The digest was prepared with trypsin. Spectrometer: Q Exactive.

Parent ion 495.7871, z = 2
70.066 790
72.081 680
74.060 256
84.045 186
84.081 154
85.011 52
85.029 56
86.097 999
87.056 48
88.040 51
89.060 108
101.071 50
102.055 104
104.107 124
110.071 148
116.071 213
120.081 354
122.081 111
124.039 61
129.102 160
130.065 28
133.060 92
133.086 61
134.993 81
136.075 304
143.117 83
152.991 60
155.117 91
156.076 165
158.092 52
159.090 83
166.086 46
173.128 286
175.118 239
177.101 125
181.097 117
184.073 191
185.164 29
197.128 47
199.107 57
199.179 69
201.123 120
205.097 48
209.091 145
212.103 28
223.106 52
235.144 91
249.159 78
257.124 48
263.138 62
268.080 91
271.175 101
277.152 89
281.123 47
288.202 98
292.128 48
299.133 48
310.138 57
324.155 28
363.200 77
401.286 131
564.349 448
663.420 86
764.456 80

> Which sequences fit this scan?
EPTVYLIR
Confidence: firm, 99%

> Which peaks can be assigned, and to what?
{"Imm-P": 70.07, "Imm-V": 72.08, "Imm-T": 74.06, "Imm-E-H2O": 84.05, "Imm-L/I": 86.10, "a1": 102.06, "Imm-Y": 136.08, "y1-NH3": 158.09, "int. TV-CO": 173.13, "y1": 175.12, "a2": 199.11, "int. TV": 201.12, "b2-H2O": 209.09, "int. VY-CO": 235.14, "int. YL-CO": 249.16, "int. VY": 263.14, "y2-NH3": 271.18, "int. YL": 277.15, "y2": 288.20, "b3-H2O": 310.14, "y3": 401.29, "y4": 564.35, "y5": 663.42}

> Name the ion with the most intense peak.
Assignment for m/z 86.097: Imm-L/I, i.e. the immonium ion of leucine or isoleucine.